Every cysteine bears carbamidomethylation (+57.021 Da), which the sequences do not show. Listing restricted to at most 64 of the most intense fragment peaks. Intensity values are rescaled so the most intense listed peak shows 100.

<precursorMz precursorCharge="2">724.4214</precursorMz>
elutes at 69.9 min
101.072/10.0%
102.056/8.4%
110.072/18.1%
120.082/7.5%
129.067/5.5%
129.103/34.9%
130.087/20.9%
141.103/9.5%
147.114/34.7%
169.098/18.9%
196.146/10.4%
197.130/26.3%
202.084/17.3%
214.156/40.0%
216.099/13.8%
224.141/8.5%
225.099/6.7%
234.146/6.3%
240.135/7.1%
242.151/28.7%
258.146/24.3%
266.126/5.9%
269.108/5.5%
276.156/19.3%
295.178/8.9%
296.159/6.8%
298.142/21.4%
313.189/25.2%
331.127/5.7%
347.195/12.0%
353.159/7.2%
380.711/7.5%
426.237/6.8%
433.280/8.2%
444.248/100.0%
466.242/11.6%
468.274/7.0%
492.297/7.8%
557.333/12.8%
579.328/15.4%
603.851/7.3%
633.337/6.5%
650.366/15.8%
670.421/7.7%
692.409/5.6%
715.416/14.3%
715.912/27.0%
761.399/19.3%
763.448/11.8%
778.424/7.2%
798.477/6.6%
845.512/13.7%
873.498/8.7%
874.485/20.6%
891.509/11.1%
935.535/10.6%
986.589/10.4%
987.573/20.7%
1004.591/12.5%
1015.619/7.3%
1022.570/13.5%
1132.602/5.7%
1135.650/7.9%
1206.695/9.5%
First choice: QLALSHQLLPAEK
Confidence in the match: confident
Modifications: none | Molecular formula: C65H110N18O19 | Theoretical neutral mass: 1446.8195 Da | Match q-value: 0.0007 | Protein match: Cytochrome b-c1 complex subunit 7, mitochondrial (QCR7, Q5ABS1) | Taxon: Candida albicans | Measured neutral mass: 1446.828 Da | Cleavage: one end was not made by the enzyme
Labelled peaks: 101.072 a1, 102.056 imm(E), 110.072 imm(H), 129.103 y1-H2O, 130.087 y1-NH3, 141.103 internal PA-CO, 147.114 y1, 169.098 internal PA, 214.156 a2, 224.141 b2-H2O, 225.099 internal SH, 242.151 b2, 258.146 y2-H2O, 266.126 internal HQ, 276.156 y2, 295.178 b3-H2O, 296.159 b3-NH3, 298.142 internal PAE, 313.189 b3, 347.195 y3, 353.159 internal SHQ, 380.711 b7-H2O++, 426.237 y4-H2O, 444.248 y4, 466.242 internal LSHQ, 468.274 y8++, 492.297 internal HQLL, 557.333 y5, 603.851 y11++, 633.337 b6-NH3, 650.366 b6, 670.421 y6, 715.416 precursor-H2O++, 715.912 precursor-NH3++, 761.399 b7-NH3, 778.424 b7, 798.477 y7, 873.498 b8-H2O, 874.485 b8-NH3, 891.509 b8, 935.535 y8, 986.589 b9-H2O, 987.573 b9-NH3, 1004.591 b9, 1022.570 y9, 1135.650 y10, 1206.695 y11

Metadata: The sample is from Candida albicans. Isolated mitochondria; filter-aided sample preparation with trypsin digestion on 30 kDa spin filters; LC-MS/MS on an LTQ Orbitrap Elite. Sample conditions: material: isolated mitochondria; extract: FASP trypsin digest. Peptides were produced with trypsin as the protease. Instrument: LTQ Orbitrap Elite; fragmentation: HCD.